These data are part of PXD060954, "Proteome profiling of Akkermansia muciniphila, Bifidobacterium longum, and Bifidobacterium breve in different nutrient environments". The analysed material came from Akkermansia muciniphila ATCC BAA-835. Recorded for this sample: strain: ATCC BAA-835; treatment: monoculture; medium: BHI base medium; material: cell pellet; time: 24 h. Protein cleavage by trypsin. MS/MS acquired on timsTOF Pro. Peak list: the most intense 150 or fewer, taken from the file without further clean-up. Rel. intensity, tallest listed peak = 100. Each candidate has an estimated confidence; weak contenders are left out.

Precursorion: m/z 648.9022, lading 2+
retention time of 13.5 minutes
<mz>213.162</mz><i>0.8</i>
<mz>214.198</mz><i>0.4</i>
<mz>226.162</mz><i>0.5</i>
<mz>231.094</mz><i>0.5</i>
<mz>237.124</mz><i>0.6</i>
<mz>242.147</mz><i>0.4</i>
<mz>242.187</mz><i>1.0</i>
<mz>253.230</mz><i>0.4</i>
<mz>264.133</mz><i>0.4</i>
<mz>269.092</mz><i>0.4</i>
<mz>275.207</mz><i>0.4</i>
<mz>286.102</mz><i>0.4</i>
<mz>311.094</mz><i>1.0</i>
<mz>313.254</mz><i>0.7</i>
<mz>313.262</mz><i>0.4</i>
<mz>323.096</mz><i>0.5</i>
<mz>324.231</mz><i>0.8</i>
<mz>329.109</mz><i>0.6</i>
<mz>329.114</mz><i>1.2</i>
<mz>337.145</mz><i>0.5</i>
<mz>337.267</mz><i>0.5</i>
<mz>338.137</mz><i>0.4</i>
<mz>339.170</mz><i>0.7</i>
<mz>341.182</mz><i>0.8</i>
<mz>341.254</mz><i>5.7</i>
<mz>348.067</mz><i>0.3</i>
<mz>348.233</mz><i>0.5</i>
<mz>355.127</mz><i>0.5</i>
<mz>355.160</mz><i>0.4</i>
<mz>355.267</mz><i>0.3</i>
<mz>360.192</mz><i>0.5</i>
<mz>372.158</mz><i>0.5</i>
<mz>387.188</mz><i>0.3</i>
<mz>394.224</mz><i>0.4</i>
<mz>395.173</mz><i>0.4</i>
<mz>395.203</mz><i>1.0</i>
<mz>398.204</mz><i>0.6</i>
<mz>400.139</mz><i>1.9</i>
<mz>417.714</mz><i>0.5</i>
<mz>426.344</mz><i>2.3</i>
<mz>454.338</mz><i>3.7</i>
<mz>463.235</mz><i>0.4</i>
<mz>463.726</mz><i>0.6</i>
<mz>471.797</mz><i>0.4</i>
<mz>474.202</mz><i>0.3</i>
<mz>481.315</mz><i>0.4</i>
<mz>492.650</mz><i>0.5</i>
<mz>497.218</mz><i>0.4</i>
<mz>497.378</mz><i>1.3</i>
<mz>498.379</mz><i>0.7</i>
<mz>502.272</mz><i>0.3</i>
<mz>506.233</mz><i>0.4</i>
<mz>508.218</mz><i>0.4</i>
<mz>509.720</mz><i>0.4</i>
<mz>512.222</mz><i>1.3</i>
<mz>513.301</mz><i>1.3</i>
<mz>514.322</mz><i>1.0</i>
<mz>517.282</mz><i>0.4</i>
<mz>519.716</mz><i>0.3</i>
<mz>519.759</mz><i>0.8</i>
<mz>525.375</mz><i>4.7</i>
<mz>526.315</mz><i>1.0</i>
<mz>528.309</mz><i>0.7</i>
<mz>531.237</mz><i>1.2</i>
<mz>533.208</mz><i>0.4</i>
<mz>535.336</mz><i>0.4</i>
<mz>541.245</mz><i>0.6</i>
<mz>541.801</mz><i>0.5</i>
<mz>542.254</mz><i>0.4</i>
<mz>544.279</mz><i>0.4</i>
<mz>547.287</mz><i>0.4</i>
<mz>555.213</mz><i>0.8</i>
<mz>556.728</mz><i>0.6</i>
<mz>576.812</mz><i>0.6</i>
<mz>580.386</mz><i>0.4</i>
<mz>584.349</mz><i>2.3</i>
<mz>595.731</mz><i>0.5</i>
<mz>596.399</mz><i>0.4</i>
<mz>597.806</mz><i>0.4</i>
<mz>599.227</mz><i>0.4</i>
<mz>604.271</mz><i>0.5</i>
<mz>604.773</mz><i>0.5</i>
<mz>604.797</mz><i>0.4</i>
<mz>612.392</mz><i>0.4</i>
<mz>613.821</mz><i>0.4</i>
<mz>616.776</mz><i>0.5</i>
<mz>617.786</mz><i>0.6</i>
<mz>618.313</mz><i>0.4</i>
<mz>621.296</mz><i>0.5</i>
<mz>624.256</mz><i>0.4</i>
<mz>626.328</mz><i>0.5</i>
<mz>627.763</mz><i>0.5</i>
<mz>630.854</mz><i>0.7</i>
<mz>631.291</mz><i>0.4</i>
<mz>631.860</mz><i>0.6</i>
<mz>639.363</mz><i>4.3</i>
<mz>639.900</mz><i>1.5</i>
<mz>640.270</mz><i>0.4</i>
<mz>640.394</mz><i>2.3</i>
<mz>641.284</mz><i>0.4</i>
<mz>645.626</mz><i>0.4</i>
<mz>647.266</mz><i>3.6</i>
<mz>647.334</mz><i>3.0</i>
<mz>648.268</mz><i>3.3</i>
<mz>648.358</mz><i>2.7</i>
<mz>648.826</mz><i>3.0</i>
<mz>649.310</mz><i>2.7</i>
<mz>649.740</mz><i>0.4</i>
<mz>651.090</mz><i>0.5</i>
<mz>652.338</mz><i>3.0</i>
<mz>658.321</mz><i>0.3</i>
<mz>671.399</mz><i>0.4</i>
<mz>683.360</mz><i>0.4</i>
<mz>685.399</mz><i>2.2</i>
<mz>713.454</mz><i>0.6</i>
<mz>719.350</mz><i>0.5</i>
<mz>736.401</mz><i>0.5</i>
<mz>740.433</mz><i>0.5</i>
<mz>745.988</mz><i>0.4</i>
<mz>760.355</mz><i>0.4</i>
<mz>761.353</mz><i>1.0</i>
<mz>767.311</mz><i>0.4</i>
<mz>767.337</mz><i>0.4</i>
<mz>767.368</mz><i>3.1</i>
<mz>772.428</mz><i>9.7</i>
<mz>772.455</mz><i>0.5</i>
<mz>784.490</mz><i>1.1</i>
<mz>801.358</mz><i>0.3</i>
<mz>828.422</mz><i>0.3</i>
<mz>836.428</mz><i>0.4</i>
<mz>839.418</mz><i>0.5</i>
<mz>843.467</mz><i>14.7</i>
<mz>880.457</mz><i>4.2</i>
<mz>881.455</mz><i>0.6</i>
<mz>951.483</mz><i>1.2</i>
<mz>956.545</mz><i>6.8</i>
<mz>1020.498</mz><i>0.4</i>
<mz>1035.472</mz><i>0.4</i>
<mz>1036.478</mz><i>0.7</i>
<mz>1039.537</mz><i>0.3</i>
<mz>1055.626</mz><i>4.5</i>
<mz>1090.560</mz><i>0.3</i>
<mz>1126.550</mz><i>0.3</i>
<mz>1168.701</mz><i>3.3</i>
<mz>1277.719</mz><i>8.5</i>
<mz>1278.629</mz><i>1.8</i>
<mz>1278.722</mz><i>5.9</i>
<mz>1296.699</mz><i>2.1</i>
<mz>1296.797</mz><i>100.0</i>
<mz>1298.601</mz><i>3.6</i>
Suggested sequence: KIVIASTAPQIR, probability 99%
Modifications: none
Formula: C58H105N17O16
Monoisotopic mass: 1295.7925 Da
Explained intensity: 60%
Bonds covered: 8 of 11
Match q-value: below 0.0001
Precursor neutral mass: 1295.790 Da
Stretches of unproven order: P9-R12
Annotation: b2 242.187, a3 313.262, b3-NH3 324.231, b3 341.254, internal-TAPQ 398.204, a4 426.344, b4 454.338, a5 497.378, a5 M+1 498.379, b5 525.375, y10++ 528.309, y5 584.349, parent-H2O++ 639.900, parent-NH3++ 640.394, y6 685.399, b7 713.454, y7 772.428, b8 784.490, y8 843.467, y9 956.545, y10 1055.626, y11 1168.701, parent 1296.797